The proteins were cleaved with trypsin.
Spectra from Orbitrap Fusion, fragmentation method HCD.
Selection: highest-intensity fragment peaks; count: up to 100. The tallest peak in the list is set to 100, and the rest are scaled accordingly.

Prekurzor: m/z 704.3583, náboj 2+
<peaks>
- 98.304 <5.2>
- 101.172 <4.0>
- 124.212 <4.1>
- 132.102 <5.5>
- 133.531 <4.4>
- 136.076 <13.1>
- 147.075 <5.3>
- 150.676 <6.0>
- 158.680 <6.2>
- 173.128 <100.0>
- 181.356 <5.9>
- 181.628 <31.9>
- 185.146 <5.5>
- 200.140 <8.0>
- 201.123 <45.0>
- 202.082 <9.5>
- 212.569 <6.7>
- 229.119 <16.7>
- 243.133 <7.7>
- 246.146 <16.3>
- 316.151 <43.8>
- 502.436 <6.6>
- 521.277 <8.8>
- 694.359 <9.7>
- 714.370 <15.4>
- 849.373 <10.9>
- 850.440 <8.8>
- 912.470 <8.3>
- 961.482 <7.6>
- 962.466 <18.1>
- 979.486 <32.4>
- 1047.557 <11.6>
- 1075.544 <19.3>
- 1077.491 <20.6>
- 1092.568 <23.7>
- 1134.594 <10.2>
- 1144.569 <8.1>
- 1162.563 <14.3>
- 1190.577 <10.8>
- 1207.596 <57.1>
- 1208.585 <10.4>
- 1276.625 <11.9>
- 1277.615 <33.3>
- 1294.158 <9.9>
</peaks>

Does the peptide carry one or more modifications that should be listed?
No modifications to list.

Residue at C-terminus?
L/I (leucine or isoleucine).

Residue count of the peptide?
12 residues in total.

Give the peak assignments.
132.10: y1
136.08: imm(Y)
173.13: a2
201.12: b2
202.08: int(SN)
229.12: y2-NH3
243.13: int(IE)
246.15: y2
316.15: b3
714.37: b6
850.44: y7
912.47: b8
961.48: y8-H2O
962.47: y8-NH3
979.49: y8
1075.54: b9
1092.57: y9
1144.57: b10-H2O
1162.56: b10
1190.58: y10-NH3
1207.60: y10
1276.63: b11

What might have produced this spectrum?
SLDIERPTYSNL
Chance of being right: 99%
Other candidates: none

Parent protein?
Tubulin alpha-1 chain (TUBA1, P11139), residues 216 to 227 (shared; other genes: 1).